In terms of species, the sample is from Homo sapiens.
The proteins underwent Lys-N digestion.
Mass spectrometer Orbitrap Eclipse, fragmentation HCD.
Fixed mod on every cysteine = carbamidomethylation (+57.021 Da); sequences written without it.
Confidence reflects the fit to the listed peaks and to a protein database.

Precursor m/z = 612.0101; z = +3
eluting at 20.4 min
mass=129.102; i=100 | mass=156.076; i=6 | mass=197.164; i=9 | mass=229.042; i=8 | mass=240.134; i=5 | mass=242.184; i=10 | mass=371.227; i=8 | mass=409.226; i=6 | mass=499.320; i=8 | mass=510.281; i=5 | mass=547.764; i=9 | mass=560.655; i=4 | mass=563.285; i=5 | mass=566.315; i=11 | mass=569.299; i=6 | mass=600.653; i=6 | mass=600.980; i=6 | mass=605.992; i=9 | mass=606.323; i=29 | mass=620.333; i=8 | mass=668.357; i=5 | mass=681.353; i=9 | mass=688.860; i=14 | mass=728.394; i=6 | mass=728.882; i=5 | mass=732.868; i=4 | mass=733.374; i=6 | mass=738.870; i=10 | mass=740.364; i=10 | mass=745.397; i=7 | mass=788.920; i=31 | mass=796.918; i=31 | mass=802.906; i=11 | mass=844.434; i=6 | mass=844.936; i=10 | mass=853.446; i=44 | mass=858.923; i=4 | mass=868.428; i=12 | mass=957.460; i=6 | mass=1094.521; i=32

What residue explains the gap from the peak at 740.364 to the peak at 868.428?
The gap equals 128.064 and corresponds to glutamine (Q), which has a residue mass of 128.059.

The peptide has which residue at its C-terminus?
H (histidine).

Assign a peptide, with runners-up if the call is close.
KIKELKPEQETTPRH
Assignment confidence: confident

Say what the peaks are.
y1 156.076; b2 242.184; internal IKE 371.227; y3 409.226; b4 499.320; y4 510.281; y9²⁺ 547.764; prec-NH3³⁺ 606.323; y11²⁺ 668.357; y12²⁺ 732.868; y12²⁺ isotope 733.374; y6 740.364; y13²⁺ 796.918; y14-NH3²⁺ 844.936; y7 868.428; y9 1094.521

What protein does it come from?
Band 4.1-like protein 1 (EPB41L1, Q9H4G0), residues 478 to 492.

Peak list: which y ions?
y1, y3, y4, y6, y7, y9, y11, y12 and y13.